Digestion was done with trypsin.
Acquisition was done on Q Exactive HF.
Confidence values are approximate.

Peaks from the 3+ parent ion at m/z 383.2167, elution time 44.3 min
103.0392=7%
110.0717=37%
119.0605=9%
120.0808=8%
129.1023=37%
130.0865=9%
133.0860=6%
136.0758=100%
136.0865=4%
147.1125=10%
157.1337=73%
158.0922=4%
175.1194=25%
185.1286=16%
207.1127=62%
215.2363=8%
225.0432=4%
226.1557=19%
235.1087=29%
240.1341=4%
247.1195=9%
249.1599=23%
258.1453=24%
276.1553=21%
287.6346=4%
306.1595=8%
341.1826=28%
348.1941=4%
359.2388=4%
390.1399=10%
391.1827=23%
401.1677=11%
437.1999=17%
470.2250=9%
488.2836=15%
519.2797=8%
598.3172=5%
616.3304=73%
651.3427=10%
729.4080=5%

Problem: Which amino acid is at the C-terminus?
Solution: K, that is, lysine.

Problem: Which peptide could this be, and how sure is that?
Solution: ALAYIPKDEK
Reliability: confident, 99%

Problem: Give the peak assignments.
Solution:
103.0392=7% none
110.0717=37% none
119.0605=9% none
120.0808=8% none
129.1023=37% y1-H2O+
130.0865=9% y1-NH3+
133.0860=6% none
136.0758=100% imm Y
136.0865=4% none
147.1125=10% y1+
157.1337=73% a2+
158.0922=4% none
175.1194=25% none
185.1286=16% b2+
207.1127=62% int(AY-CO)
215.2363=8% none
225.0432=4% none
226.1557=19% int(PK)
235.1087=29% int(AY)
240.1341=4% none
247.1195=9% none
249.1599=23% none
258.1453=24% y2-H2O+
276.1553=21% y2+
287.6346=4% none
306.1595=8% none
341.1826=28% int(PKD)
348.1941=4% int(LAY)
359.2388=4% none
390.1399=10% none
391.1827=23% y3+
401.1677=11% none
437.1999=17% none
470.2250=9% int(PKDE)
488.2836=15% none
519.2797=8% y4+
598.3172=5% y5-H2O+
616.3304=73% y5+
651.3427=10% none
729.4080=5% y6+

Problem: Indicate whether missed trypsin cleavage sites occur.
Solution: The missed-cleavage count is 1, with no cut after K7.

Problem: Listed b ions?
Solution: b2.

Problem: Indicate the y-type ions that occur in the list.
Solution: y1, y2, y3, y4, y5 and y6.